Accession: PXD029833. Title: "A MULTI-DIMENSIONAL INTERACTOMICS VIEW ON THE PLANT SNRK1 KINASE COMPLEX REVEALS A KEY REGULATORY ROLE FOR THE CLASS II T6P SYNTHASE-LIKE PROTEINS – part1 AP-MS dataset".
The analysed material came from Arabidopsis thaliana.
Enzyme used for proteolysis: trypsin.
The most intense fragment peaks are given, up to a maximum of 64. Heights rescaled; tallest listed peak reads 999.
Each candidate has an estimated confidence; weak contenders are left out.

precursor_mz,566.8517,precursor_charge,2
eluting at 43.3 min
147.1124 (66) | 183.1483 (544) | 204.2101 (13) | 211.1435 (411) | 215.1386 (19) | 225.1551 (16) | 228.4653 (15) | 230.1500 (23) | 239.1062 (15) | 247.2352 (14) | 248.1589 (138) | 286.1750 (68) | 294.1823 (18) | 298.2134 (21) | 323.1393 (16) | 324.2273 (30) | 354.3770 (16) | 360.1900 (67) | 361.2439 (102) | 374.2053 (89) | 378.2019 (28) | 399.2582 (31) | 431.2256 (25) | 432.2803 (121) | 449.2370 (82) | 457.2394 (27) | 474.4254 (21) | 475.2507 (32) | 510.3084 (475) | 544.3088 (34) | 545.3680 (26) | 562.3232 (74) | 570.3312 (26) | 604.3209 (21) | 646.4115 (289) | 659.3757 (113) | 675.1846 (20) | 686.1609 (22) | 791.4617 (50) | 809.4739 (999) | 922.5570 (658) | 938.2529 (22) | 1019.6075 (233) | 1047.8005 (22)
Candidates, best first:
#1 LPLYTLALTK (99%)
PTMs: none | Chemical formula: C55H93N11O14 | Monoisotopic mass: 1131.6903 Da | Matched intensity: 92% | Cleavages seen: 9 of 9 | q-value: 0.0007 | Measured neutral mass: 1131.689 Da | Peptide ends: one end was not made by the enzyme | Order taken from the database: none
What each peak is:
147.1124 (66) y1 | 183.1483 (544) a2 | 204.2101 (13) ? | 211.1435 (411) b2 | 215.1386 (19) int. TL | 225.1551 (16) ? | 228.4653 (15) ? | 230.1500 (23) y2-H2O | 239.1062 (15) ? | 247.2352 (14) ? | 248.1589 (138) y2 | 286.1750 (68) int. TLA | 294.1823 (18) ? | 298.2134 (21) int. LAL | 323.1393 (16) ? | 324.2273 (30) b3 | 354.3770 (16) ? | 360.1900 (67) int. LYT-H2O | 361.2439 (102) y3 | 374.2053 (89) int. PLY | 378.2019 (28) int. LYT | 399.2582 (31) int. TLAL | 431.2256 (25) ? | 432.2803 (121) y4 | 449.2370 (82) int. YTLA | 457.2394 (27) ? | 474.4254 (21) ? | 475.2507 (32) int. PLYT | 510.3084 (475) y9++ | 544.3088 (34) ? | 545.3680 (26) y5 | 562.3232 (74) ? | 570.3312 (26) b5-H2O | 604.3209 (21) ? | 646.4115 (289) y6 | 659.3757 (113) int. PLYTLA | 675.1846 (20) ? | 686.1609 (22) ? | 791.4617 (50) y7-H2O | 809.4739 (999) y7 | 922.5570 (658) y8 | 938.2529 (22) ? | 1019.6075 (233) y9 | 1047.8005 (22) ?